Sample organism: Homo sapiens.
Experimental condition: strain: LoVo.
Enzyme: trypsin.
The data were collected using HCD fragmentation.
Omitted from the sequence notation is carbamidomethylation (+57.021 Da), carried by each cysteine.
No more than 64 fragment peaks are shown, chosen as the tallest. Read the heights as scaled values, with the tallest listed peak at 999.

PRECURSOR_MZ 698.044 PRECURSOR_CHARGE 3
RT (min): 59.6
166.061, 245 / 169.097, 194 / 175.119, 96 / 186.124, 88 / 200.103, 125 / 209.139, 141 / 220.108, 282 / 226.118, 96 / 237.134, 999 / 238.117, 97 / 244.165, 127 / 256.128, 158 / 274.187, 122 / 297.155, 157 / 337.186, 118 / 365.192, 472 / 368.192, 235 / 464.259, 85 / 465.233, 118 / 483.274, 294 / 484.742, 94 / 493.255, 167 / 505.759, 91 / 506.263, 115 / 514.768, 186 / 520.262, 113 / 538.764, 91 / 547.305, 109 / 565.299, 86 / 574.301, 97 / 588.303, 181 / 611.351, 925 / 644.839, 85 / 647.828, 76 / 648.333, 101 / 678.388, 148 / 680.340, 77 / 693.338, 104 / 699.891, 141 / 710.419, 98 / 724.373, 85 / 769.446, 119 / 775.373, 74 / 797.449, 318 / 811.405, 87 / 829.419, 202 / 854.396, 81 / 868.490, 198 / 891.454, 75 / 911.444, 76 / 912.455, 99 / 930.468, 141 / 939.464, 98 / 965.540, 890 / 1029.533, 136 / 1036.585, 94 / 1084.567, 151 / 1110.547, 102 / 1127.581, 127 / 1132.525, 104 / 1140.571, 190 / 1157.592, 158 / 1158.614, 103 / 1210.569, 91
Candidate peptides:
* [+43.0058]-AKDQTKAQAAAPASVPAQAPK: high
Modified residues: carbamylation on the N-terminus
Molecular formula: C89H150N28O30
Explained intensity: 39%
Backbone bonds with an ion: 8 of 20
Source protein: Large ribosomal subunit protein eL29 (RPL29, P47914)
Taxon: Homo sapiens
Stretches of unproven order: A1-A9, P16-A19, P20-K21
Fragment annotation: 226.118 = b2-NH3 | 238.117 = internal-PAS-H2O | 244.165 = y2 | 256.128 = internal-PAS | 297.155 = internal-PAQ | 368.192 = internal-PAQA | 483.274 = y10++ | 484.742 = b9-NH3++ | 493.255 = b9++ | 520.262 = b10-NH3++ | 611.351 = y6 | 648.333 = b13++ | 710.419 = y7 | 797.449 = y8 | 868.490 = y9 | 965.540 = y10 | 1036.585 = y11 | 1110.547 = b11-NH3 | 1127.581 = b11